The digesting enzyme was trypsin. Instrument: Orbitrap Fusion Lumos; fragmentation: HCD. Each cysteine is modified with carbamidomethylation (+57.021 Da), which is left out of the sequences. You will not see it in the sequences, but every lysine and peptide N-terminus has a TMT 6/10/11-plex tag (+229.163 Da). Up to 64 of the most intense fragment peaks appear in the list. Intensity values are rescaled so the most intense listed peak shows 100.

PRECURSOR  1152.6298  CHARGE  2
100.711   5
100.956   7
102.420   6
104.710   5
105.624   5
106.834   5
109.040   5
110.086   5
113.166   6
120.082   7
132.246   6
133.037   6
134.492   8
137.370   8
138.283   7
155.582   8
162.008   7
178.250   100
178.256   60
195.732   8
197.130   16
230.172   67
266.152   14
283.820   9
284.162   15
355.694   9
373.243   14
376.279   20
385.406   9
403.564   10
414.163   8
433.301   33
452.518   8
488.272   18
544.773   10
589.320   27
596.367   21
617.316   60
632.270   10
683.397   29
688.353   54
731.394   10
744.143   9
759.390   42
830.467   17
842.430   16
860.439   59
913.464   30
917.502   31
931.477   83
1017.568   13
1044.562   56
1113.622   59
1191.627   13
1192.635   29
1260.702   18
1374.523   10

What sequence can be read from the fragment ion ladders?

The precursor is at m/z 1152.6298, its charge is 2+, and its neutral mass is 2303.245 Da.

Stepping through the y ions from the C-terminus, beginning from water plus a proton (19.018):
y1 376.279: +357.261 = K(+229.16)
y2 433.301: +57.022 = G
y3 596.367: +163.066 = Y
y4 683.397: +87.030 = S
y5 830.467: +147.070 = F
y6 917.502: +87.035 = S
y8 1113.622: +196.120 = possibly P + V
y9 1260.702: +147.080 = F
From the last y ion to the whole peptide (MH+): 1043.55 = an unassigned stretch

Start at 1.007 (a proton) and follow the b series from the N-terminus:
b(n) 488.272: +487.265 = maybe E + E, after taking off the terminal +229.16
b(n) 617.316: +129.044 = E
b(n) 688.353: +71.037 = A
b(n) 759.390: +71.037 = A
b(n) 860.439: +101.049 = T
b(n) 931.477: +71.038 = A
b(n) 1044.562: +113.085 = L/I
b(n) 1191.627: +147.065 = F

These singly charged ions give only part of the sequence: [gap 487.265]EAATALF[gap 196.120]SFSYGK. Any L could be I.

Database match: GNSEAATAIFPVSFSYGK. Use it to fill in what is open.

487.265 Da is [+229.1629]-GNS, whose residues add up to 487.259.
196.120 Da is PV, whose residues add up to 196.121.
Calculated mass 2303.220 Da; observed 2303.245 Da.

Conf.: 0.99
Assigned peaks: 120.082 -> imm(F) | 197.130 -> int PV | 230.172 -> intact tag | 266.152 -> int PVS-H2O | 284.162 -> int PVS | 373.243 -> a_2 | 376.279 -> y_1 | 433.301 -> y_2 | 488.272 -> b_3 | 589.320 -> a_4 | 596.367 -> y_3 | 617.316 -> b_4 | 683.397 -> y_4 | 688.353 -> b_5 | 731.394 -> a_6 | 759.390 -> b_6 | 830.467 -> y_5 | 842.430 -> b_7-H2O | 860.439 -> b_7 | 913.464 -> b_8-H2O | 917.502 -> y_6 | 931.477 -> b_8 | 1044.562 -> b_9 | 1113.622 -> y_8 | 1191.627 -> b_10 | 1260.702 -> y_9